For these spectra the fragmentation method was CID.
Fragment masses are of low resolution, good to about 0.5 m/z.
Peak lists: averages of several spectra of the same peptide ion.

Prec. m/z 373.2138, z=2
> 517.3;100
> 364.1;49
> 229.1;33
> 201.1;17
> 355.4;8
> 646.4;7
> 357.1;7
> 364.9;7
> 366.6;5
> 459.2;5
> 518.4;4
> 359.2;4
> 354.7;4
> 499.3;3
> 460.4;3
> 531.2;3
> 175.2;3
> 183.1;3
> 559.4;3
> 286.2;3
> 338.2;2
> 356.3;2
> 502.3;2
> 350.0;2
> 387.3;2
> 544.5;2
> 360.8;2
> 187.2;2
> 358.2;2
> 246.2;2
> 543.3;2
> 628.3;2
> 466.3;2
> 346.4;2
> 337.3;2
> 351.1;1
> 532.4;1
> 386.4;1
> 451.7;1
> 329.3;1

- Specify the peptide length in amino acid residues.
  Residue count: 7.

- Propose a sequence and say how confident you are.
  VEGTLAR (confident)

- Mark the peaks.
  y1 175.2, y5 517.3, y6 646.4, b2 229.1, b3 286.2, b4 387.3, y5-H2O 499.3, a2 201.1, parent-H2O++ 364.1, y5 iso1 518.4

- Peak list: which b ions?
  b2, b3 and b4.

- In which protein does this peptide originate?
  ATP-dependent RNA helicase dbp3 (dbp3, Q10202), residues 433 to 439.

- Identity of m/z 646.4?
  For m/z 646.4, the assignment is y6: the last 6 residues (EGTLAR), charge 1+.